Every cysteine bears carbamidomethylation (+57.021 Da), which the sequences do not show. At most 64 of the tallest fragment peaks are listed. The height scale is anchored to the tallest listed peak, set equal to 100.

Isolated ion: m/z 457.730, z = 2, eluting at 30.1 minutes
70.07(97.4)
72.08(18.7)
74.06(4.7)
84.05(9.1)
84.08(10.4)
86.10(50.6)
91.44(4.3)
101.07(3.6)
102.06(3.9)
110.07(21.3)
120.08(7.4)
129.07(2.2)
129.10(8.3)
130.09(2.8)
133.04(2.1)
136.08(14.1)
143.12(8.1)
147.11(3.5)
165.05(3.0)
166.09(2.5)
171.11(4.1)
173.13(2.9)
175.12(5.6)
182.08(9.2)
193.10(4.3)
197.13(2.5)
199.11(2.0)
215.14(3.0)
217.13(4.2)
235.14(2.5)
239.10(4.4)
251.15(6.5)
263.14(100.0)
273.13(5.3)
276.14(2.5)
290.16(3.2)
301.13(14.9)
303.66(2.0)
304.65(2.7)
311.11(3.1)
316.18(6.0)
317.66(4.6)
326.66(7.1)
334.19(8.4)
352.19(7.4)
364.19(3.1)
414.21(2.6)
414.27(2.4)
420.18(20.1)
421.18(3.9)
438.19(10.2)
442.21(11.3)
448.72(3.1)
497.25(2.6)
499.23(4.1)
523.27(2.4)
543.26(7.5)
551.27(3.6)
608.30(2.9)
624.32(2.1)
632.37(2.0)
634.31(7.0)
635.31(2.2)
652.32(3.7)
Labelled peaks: 70.07 P immonium, 74.06 T immonium, 86.10 L/I immonium, 110.07 H immonium, 120.08 F immonium, 136.08 Y immonium, 166.09 y1, 171.11 int(TP-CO), 197.13 int(LT-H2O), 199.11 int(TP), 215.14 int(LT), 251.15 int(HL), 263.14 y2, 273.13 a2, 276.14 b4 2+, 301.13 b2, 317.66 b5-H2O 2+, 326.66 b5 2+, 364.19 y3, 420.18 b3-H2O, 438.19 b3, 448.72 prec-H2O 2+, 523.27 a4, 551.27 b4, 624.32 a5, 634.31 b5-H2O, 652.32 b5
Top candidate: HYHLTPF
Conf.: 0.90
Competing matches: none close
Modifications: none | Intensity explained: 68% | Bond coverage: 5 of 6 | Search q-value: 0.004 | Protein: Mitochondrial outer membrane protein SLC25A46 (Slc25a46, Q9CQS4) | Protein positions: 135-141 | Measured neutral mass: 913.445 Da | Termini: one end was not made by the enzyme

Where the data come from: Organism(s): Mus musculus. Conditions of this sample: strain: B16F10; material: cells; genotype: stable expression of TurboID-MFN2; extract: streptavidin pull-down of biotinylated proteins. Proteolysis was carried out with trypsin. Note that the data were acquired on Q Exactive with HCD fragmentation.